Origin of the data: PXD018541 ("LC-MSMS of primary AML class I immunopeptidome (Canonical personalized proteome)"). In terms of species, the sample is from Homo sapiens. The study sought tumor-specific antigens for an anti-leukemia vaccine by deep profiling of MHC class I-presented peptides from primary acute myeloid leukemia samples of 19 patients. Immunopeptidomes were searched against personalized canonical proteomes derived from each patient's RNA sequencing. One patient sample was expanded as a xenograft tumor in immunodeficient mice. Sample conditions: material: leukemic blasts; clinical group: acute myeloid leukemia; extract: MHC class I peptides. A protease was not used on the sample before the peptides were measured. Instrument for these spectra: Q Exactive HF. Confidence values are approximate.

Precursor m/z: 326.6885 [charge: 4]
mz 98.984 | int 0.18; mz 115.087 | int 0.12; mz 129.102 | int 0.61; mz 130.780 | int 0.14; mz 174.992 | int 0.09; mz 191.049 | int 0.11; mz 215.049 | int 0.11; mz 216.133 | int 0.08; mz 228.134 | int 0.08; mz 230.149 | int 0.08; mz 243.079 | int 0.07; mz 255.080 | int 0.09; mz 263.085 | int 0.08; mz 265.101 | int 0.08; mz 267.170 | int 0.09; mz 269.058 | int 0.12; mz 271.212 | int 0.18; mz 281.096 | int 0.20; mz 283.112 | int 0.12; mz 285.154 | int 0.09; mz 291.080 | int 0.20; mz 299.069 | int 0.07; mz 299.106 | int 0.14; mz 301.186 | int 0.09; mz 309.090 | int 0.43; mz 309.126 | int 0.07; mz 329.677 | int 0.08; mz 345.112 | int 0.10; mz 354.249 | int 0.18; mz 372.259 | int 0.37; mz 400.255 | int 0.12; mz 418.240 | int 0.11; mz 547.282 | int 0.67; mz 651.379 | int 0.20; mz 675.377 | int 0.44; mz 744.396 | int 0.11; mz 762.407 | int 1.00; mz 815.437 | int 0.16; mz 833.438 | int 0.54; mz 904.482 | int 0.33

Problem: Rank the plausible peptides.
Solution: TKAVAASKERSGV, 0.99

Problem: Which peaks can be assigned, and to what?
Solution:
int. SK	216.133
b2	230.149
b3	301.186
y6-NH3++	329.677
a4	372.259
b4	400.255
y4	418.240
y5	547.282
y6	675.377
y7-H2O	744.396
y7	762.407
y8-H2O	815.437
y8	833.438
y9	904.482

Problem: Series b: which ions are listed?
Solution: b2, b3 and b4.